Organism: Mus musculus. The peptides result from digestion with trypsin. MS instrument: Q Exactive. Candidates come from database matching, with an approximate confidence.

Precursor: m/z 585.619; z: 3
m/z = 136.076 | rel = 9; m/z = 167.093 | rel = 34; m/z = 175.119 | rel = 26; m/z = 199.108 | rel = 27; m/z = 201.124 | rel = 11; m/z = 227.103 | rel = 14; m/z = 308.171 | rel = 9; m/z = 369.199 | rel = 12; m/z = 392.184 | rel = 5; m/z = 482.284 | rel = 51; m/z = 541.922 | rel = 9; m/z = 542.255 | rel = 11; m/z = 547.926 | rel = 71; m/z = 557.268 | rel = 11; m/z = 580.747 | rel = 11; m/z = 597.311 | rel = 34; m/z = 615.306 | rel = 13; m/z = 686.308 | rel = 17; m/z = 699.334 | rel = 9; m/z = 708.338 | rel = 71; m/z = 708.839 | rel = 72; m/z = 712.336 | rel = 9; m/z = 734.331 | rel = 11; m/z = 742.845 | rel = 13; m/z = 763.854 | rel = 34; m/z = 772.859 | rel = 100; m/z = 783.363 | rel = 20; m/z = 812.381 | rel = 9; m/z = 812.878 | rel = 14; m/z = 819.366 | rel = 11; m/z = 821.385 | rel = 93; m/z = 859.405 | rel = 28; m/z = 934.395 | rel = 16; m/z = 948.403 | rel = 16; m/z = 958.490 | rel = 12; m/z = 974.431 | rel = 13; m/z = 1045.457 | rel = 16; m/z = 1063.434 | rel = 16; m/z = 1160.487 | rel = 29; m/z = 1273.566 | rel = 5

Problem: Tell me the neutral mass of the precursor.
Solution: The neutral mass is 1753.835 Da, from (m/z − 1.00728) × 3.

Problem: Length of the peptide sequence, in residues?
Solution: 14 residues.

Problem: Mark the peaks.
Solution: 175.119: y1, 199.108: int(PE-CO), 227.103: int(PE), 308.171: int(IH(+57.02)), 369.199: y2, 482.284: y3, 547.926: y13^3, 597.311: y4, 615.306: y9^2, 699.334: y11-H2O^2, 708.338: y11^2, 708.839: y11^2 isotope, 712.336: y5, 763.854: y12-H2O^2, 772.859: y12^2, 812.381: y13-H2O^2, 812.878: y13-NH3^2, 821.385: y13^2, 859.405: y6, 974.431: y7, 1273.566: b11

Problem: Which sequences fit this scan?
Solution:
1) IPEGERVDFDDIH(+57.02)R 0.90